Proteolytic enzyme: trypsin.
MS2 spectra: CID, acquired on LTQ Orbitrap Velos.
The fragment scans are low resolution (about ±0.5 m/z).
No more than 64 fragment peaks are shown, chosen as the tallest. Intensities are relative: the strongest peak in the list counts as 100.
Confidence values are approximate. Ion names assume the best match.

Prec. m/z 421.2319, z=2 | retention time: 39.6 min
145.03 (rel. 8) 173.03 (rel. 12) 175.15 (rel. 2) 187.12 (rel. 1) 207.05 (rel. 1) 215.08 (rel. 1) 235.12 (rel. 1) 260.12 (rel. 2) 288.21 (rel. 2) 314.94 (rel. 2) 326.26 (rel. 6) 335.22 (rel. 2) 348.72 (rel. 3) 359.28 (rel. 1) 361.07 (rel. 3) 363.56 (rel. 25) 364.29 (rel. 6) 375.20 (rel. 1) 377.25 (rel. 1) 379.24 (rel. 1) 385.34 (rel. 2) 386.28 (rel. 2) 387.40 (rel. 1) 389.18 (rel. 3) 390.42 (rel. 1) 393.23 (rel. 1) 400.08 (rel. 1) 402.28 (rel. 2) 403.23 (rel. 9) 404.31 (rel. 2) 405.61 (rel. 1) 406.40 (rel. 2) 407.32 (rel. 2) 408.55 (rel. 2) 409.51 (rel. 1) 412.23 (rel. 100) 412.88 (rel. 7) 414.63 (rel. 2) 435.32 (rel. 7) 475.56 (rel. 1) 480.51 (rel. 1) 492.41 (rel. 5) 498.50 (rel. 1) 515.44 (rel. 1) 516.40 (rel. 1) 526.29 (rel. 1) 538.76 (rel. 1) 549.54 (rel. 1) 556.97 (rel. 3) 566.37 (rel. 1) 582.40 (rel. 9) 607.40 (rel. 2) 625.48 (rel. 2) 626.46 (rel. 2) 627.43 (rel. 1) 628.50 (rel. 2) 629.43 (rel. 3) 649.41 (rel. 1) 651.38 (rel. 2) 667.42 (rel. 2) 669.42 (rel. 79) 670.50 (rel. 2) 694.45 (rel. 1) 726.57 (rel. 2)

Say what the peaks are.
| m/z | ion |
|---|---|
| 145.03 | a2 |
| 173.03 | b2 |
| 175.15 | y1 |
| 260.12 | b3 |
| 335.22 | y5^2+ |
| 389.18 | b4-H2O |
| 412.23 | precursor-H2O^2+ |
| 435.32 | y3 |
| 582.40 | y4 |
| 651.38 | y5-H2O |
| 669.42 | y5 |
| 670.50 | y5 13C |

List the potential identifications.
- TASFFIR, high